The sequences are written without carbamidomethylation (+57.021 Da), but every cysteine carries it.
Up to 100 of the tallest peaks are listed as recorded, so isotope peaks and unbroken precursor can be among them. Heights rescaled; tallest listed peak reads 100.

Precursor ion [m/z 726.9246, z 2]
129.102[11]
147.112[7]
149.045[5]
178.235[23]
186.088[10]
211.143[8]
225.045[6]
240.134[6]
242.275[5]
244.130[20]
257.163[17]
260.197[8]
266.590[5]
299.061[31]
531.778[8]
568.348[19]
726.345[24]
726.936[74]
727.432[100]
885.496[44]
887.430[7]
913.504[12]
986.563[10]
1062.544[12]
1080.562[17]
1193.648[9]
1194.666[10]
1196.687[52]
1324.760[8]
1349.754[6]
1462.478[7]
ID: KGAPLTPEQASILK, 99%
Modified residues: none
Elemental formula: C65H113N17O20
Calculated mass: 1451.8348 Da
Precursor error: -0.1 ppm
Backbone bonds with an ion: 7 of 13
From protein: Ribosome assembly factor mrt4 (LOC113496324, A0A7E5VSL1)
Precursor neutral mass: 1451.835 Da
Fragment assignments:
147.11	y1
260.20	y2
885.50	y8
986.56	y9
1196.69	y11
1324.76	y13
257.16	b3
568.35	b6
1080.56	b11
1193.65	b12
129.10	y1-H2O
240.13	b3-NH3
1062.54	b11-H2O
531.78	b11-H2O++
211.14	int. PL

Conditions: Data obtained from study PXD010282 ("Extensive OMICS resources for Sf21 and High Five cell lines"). The study's record names Spodoptera frugiperda and Trichoplusia ni. Sample conditions: strain: High Five; material: cells; extract: tryptic peptides, high pH reversed-phase prefractionated; method: MaxQuant Andromeda peak list, HCD FTMS. Digestion was done with trypsin. Fragment m/z values are singly charged equivalents where a charge could be assigned, and as recorded otherwise.